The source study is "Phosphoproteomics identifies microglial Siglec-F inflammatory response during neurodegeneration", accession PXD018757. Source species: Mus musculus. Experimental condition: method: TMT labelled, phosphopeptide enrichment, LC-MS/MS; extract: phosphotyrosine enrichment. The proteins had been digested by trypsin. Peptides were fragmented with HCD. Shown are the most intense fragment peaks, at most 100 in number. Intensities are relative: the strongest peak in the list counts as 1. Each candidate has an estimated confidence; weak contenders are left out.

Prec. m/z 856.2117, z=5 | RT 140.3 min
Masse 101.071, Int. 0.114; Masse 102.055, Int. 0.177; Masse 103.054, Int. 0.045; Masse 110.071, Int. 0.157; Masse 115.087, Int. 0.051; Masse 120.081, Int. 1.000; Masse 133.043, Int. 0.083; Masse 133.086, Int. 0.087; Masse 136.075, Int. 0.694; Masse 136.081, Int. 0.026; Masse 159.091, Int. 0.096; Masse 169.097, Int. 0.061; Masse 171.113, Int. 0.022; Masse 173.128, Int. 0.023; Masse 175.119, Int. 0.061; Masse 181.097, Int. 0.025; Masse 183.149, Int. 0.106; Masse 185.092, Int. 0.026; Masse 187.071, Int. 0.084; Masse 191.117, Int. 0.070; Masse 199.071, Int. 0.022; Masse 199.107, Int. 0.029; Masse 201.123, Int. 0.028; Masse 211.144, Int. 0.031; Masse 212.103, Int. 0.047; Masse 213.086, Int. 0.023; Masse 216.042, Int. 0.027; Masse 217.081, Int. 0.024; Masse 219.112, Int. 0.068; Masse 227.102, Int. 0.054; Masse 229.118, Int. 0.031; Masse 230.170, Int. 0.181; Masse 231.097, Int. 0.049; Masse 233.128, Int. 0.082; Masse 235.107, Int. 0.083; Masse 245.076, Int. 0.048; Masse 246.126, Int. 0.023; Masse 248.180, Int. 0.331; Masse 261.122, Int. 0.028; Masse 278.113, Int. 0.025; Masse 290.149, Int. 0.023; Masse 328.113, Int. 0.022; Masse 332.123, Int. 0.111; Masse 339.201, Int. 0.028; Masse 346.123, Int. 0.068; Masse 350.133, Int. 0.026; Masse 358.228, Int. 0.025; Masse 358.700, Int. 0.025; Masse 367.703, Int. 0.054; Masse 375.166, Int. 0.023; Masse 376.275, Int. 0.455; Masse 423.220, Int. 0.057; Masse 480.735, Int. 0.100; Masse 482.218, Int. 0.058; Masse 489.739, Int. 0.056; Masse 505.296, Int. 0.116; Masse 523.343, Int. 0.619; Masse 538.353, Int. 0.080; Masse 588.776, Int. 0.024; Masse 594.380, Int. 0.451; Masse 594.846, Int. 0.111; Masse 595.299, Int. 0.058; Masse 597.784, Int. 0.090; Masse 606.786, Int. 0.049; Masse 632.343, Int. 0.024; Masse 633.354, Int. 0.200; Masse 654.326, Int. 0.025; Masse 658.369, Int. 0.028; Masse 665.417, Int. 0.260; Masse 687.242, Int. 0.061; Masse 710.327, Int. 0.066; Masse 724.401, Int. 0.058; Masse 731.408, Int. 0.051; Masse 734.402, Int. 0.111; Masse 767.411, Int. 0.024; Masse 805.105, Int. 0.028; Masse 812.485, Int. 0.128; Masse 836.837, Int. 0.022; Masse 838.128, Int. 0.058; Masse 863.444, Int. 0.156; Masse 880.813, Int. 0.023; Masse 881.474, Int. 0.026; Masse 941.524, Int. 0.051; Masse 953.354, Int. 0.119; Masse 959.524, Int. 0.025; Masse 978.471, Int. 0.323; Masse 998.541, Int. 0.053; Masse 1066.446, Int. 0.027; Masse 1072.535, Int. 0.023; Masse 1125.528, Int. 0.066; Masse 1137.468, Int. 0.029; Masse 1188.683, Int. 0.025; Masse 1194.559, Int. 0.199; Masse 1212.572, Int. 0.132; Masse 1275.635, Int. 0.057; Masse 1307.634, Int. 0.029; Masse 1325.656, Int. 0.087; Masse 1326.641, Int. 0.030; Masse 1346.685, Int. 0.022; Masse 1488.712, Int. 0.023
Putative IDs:
- [TMT6plex]-AGFQTEDFSLYAC[Carbamidomethyl]AS[Phospho]PK[TMT6plex]T[Phospho]PIQAGGYGEFAAFK[TMT6plex], more likely than not
- [TMT6plex]-AGFQTEDFSLY[Phospho]AC[Carbamidomethyl]AS[Phospho]PK[TMT6plex]TPIQAGGYGEFAAFK[TMT6plex], less likely
- [TMT6plex]-AGFQTEDFSLY[Phospho]AC[Carbamidomethyl]ASPK[TMT6plex]T[Phospho]PIQAGGYGEFAAFK[TMT6plex], less likely
- [TMT6plex]-AGFQTEDFSLYAC[Carbamidomethyl]AS[Phospho]PK[TMT6plex]TPIQAGGY[Phospho]GEFAAFK[TMT6plex], less likely
Positional isomers that this scan does not fully resolve.
From protein: Isoform 1 of Serine/threonine-protein kinase B-raf (Braf, P28028-1)
Organism: Mus musculus
Measured neutral mass: 4276.022 Da
Ion assignments for the first candidate:
376.275: y1
523.343: y2
594.380: y3
665.417: y4
812.485: y5
941.524: y6
998.541: y7
1346.685: y11
358.228: b2
505.296: b3
633.354: b4
734.402: b5
863.444: b6
978.471: b7
1212.572: b9
1325.656: b10
1488.712: b11
1194.559: b9-H2O
1307.634: b10-H2O
173.128: int(SL-CO)
183.149: int(PI-CO)
187.071: int(GE)
191.117: int(FA-CO)
201.123: int(SL)
211.144: int(PI)
213.086: int(TE-H2O)
217.081: int(ED-CO)
219.112: int(FA)
231.097: int(TE)
235.107: int(FS)
245.076: int(ED)
278.113: int(GGY)
290.149: int(FAA)
328.113: int(TED-H2O)
332.123: int(DFS-H2O)
339.201: int(PIQ)
346.123: int(TED)
350.133: int(DFS)
101.071: imm Q
102.055: imm E
120.081: imm F
133.043: imm C(cam)
136.075: imm Y
230.170: whole tag